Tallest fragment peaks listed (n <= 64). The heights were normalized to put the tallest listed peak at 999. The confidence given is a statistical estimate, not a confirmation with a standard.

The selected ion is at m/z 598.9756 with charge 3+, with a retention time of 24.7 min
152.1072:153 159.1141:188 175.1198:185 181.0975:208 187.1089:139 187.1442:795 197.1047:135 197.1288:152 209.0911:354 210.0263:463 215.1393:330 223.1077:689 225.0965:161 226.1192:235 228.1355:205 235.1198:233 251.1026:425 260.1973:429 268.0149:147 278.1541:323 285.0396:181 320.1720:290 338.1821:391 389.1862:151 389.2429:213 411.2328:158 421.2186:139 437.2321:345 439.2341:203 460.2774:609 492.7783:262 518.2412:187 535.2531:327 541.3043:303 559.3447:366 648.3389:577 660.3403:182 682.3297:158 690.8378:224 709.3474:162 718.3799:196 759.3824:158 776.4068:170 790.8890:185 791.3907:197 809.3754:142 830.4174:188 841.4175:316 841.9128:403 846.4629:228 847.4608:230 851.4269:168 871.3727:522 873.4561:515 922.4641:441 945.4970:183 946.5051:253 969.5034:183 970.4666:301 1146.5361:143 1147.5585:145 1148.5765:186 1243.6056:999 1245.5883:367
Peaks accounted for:
* 278.1541 = y2+
* 535.2531 = y4+
* 648.3389 = y5+
* 776.4068 = y6+
* 873.4561 = y7+
* 437.2321 = y7++
* 1146.5361 = y10+
* 1243.6056 = y11+
* 690.8378 = y12++
* 790.8890 = y14++
* 841.4175 = y15++
* 215.1393 = b2+
* 851.4269 = b8+
* 922.4641 = b9+
* 1147.5585 = b11+
* 759.3824 = b14++
* 389.1862 = y3-H2O+
* 682.3297 = y12-NH3++
* 197.1288 = b2-H2O+
* 718.3799 = b7-H2O+
* 187.1442 = a2+
* 320.1720 = internal-LSH-H2O
* 338.1821 = internal-LSH
* 439.2341 = internal-TLSH
* 791.3907 = y14++ isotope
* 841.9128 = y15++ isotope
Likeliest peptide: LTLSHPSDAPQIQEMK
Confidence in the match: high
Modified residues: none; Formula: C77H127N21O26S; Precursor mass error: +3.8 ppm; Bonds covered: 11 of 15; Order not fixed by the main ion series: L3-S4, S7-D8, Q13-E14, M15-K16

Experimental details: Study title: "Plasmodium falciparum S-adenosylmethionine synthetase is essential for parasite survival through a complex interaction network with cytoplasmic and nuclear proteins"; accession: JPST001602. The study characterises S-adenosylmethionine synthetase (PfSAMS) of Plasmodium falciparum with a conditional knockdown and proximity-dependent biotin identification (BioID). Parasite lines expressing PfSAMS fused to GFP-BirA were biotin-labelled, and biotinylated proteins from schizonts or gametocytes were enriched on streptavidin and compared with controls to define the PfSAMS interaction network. The proteins underwent trypsin digestion. Fragmentation by HCD.